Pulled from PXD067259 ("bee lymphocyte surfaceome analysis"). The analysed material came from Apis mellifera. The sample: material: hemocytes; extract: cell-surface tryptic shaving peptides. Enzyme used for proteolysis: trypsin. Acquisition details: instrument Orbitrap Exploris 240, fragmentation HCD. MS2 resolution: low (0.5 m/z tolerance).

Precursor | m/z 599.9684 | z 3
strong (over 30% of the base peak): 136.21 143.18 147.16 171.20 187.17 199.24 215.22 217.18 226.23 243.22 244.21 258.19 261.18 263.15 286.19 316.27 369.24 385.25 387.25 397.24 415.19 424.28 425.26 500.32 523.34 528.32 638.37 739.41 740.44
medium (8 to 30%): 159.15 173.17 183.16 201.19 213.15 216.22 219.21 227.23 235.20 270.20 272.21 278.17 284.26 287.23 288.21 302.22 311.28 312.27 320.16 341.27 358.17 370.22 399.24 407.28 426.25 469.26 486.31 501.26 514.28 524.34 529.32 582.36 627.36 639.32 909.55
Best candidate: LEDGIVFDGLTDVYNK
Confidence: secure
Modified residues: none | Molecular formula: C81H124N18O28 | Monoisotopic mass: 1796.8832 Da | Precursor error: +0.1 ppm | Matched intensity: 41% | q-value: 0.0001 | Protein match: acetyl-CoA C-acetyltransferase (LOC726218, A0A7M7MX98) | Observed mass: 1796.883 Da
Identified fragments: y1 +K at 147.16; y2 +N at 261.18; y3 +Y at 424.28; y4 +V at 523.34; y5 +D at 638.37; y6 +T at 739.41; y8 +GL at 909.55; b2 +LE at 243.22; b3 +D at 358.17; b4 +G at 415.19; b5 +I at 528.32; b6 +V at 627.36; y3-NH3 at 407.28; b4-H2O at 397.24; a2 at 215.22; imm. Y at 136.21; y3 isotope at 425.26; y4 isotope at 524.34; y5 isotope at 639.32; y6 isotope at 740.44